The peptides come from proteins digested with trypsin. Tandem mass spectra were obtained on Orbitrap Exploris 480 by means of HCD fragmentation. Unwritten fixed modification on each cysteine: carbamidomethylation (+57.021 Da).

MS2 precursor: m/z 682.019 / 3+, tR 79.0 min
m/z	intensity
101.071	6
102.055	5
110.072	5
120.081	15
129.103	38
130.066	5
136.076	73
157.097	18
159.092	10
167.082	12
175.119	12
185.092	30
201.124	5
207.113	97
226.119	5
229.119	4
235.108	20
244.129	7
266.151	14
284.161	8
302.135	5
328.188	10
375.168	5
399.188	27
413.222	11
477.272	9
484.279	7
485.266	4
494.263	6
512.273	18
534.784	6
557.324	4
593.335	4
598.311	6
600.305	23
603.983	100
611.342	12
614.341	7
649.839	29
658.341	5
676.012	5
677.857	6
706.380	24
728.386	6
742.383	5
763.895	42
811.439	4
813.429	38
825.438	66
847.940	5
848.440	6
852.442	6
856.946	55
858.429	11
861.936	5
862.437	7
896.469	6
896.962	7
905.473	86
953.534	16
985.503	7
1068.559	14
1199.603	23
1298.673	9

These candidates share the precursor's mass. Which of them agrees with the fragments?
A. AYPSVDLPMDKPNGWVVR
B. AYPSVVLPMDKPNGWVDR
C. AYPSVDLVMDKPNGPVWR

The answer is C. Matched b and y ion counts: 9 for A, 8 for B and 20 for C.

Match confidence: 99%
Ion assignments:
y16+++ 603.983
a2 207.113
y16++ 905.473
imm Y 136.076
y7 825.438
y15++ 856.946
y13++ 763.895
y14++ 813.429
int(PS) 185.092
y11++ 649.839
int(PSVD) 399.188
y12++ 706.380
y10 1199.603
y10++ 600.305
b2 235.108
int(PSVDL) 512.273
int(PS-CO) 157.097
y8 953.534
y9 1068.559
int(PSV-H2O) 266.151
int(PSVDLV) 611.342
y1 175.119
int(PS-H2O) 167.082
y7++ 413.222
imm W 159.092
int(VDL) 328.188
y8++ 477.272
y11 1298.673
int(PSV) 284.161
y16-NH3++ 896.962
y5 614.341
int(DK) 244.129
y9++ 534.784
y15-H2O++ iso1 848.440
y6 728.386
y16-H2O++ 896.469
parent-H2O+++ 676.012
y15-H2O++ 847.940
int(DL-CO) 201.124
y17+++ 658.341
int(SVD) 302.135
int(MDK) 375.168
int(DL) 229.119
y4 557.324